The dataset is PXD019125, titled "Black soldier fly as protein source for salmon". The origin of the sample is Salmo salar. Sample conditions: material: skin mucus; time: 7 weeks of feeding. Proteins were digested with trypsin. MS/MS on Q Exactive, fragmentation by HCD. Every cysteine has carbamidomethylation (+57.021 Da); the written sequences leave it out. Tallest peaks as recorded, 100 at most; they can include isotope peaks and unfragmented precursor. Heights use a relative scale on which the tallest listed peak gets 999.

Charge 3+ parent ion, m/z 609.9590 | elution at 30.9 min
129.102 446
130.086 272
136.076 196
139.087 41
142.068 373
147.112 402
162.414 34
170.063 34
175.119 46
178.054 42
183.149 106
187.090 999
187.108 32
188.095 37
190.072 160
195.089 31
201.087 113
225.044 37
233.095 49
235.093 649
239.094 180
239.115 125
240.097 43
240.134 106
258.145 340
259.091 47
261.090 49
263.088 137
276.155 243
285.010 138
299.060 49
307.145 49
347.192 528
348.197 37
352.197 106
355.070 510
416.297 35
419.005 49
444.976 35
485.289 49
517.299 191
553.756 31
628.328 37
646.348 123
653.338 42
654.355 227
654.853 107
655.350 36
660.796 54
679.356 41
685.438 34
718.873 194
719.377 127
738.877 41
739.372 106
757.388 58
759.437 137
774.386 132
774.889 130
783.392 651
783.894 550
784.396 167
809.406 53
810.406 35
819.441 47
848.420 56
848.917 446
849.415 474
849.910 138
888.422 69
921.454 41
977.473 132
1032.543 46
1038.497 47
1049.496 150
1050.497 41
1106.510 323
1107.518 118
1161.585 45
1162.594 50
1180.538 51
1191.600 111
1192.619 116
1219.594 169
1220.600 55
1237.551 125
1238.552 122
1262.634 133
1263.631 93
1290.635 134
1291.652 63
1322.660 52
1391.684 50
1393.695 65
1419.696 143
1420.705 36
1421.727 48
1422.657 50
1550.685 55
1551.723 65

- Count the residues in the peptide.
  Residue count: 15.

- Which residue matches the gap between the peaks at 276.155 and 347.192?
  Delta = 71.037; match: alanine (A) (residue mass 71.037).

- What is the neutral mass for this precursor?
  The calculation (m/z − 1.00728) × 3 returns 1826.855 Da.

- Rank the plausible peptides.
  MMEEIRTQYEGIAEK [very strong, 99%]

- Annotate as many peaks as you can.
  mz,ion
147.112,y1 +K
276.155,y2 +E
347.192,y3 +A
517.299,y5 +GI
646.348,y6 +E
809.406,y7 +Y
1038.497,y9 +TQ
654.355,y11²⁺ +IR
718.873,y12²⁺ +E
783.392,y13²⁺ +E
848.917,y14²⁺ +M
263.088,b2 +MM
129.102,y1-H2O
130.086,y1-NH3
258.145,y2-H2O
628.328,y6-H2O
1419.696,y12-NH3
774.386,y13-H2O²⁺
235.093,a2
201.087,internal AE
233.095,internal ME-CO
259.091,internal EE
261.090,internal ME
136.076,Imm-Y
348.197,y3+i
654.853,y11²⁺+i
655.350,y11²⁺+2i
719.377,y12²⁺+i
774.889,y13-H2O²⁺+i
783.894,y13²⁺+i
784.396,y13²⁺+2i
810.406,y7+i
849.415,y14²⁺+i
849.910,y14²⁺+2i
1420.705,y12-NH3+i

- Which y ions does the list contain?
  y1, y2, y3, y5, y6, y7, y9, y11, y12, y13 and y14.